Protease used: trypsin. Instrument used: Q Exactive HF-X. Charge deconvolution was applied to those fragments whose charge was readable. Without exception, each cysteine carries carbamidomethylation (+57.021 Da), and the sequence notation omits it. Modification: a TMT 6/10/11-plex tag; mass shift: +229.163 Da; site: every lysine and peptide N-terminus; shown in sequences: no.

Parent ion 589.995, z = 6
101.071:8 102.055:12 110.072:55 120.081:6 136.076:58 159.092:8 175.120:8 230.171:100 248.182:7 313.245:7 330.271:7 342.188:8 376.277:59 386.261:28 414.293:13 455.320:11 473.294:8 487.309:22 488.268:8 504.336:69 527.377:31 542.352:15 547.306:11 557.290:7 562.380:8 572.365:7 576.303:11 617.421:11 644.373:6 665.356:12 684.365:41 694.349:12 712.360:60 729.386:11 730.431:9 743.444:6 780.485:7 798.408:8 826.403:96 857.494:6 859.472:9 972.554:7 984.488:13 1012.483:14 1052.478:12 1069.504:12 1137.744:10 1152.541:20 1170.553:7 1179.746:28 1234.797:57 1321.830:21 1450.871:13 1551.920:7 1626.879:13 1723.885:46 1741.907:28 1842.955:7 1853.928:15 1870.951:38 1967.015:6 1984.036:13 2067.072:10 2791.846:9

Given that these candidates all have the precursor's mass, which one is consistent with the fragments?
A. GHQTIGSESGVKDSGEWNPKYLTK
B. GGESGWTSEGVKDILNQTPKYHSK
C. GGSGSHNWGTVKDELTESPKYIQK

(C)
b and y ions matched to peaks: 3 for A, 1 for B and 19 for C.

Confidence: firm
Annotation:
* 101.071 = immonium Q
* 102.055 = immonium E
* 110.072 = immonium H
* 136.076 = immonium Y
* 159.092 = immonium W
* 230.171 = intact tag
* 376.277 = y1
* 455.320 = int(PK)
* 473.294 = int(KD)
* 487.309 = y2-NH3
* 488.268 = b4
* 504.336 = y2
* 542.352 = int(SPK)
* 557.290 = b5-H2O
* 572.365 = int(VKD)
* 617.421 = y3
* 684.365 = a6
* 694.349 = b6-H2O
* 712.360 = b6
* 780.485 = y4
* 798.408 = a7
* 826.403 = b7
* 984.488 = a8
* 1012.483 = b8
* 1052.478 = b9-NH3
* 1069.504 = b9
* 1137.744 = y5
* 1152.541 = b10-H2O
* 1170.553 = b10
* 1234.797 = y6
* 1321.830 = y7
* 1450.871 = y8
* 1551.920 = y9
* 1626.879 = b12
* 1723.885 = b13-H2O
* 1741.907 = b13
* 1842.955 = a14
* 1853.928 = b14-NH3
* 1870.951 = b14
* 1967.015 = b15-NH3
* 1984.036 = b15
* 2067.072 = b16-H2O